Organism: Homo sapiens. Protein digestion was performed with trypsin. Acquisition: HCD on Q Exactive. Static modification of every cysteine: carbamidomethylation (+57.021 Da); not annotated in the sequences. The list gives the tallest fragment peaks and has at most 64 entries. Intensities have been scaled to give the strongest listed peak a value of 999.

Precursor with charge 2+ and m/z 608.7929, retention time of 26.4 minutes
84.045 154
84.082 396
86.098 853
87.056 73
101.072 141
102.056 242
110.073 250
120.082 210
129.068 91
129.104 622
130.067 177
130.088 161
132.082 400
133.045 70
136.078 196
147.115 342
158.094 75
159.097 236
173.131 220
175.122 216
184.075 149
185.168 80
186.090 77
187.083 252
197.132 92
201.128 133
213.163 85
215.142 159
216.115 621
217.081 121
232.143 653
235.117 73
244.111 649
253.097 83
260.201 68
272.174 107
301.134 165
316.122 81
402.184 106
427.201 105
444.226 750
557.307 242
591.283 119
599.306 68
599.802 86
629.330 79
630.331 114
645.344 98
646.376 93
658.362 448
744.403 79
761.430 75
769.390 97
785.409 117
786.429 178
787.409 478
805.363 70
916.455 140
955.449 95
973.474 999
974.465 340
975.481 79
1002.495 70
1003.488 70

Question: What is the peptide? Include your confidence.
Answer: GWGEETLPDGR
Assignment confidence: high
Alternative assignments: none

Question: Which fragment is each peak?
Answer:
* 175.122 = y1
* 232.143 = y2
* 444.226 = y4
* 557.307 = y5
* 658.362 = y6
* 787.409 = y7
* 916.455 = y8
* 973.474 = y9
* 244.111 = b2
* 301.134 = b3
* 158.094 = y1-17
* 427.201 = y4-17
* 769.390 = y7-18
* 955.449 = y9-18
* 216.115 = a2
* 197.132 = int(TL-18)
* 215.142 = int(TL)
* 84.045 = immonium E-18
* 86.098 = immonium L/I
* 102.056 = immonium E
* 159.097 = immonium W

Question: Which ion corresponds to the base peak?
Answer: The ion y9 gives the peak at m/z 973.474; it corresponds to the last 9 residues (GEETLPDGR), charge 1+.

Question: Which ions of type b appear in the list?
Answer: b2 and b3.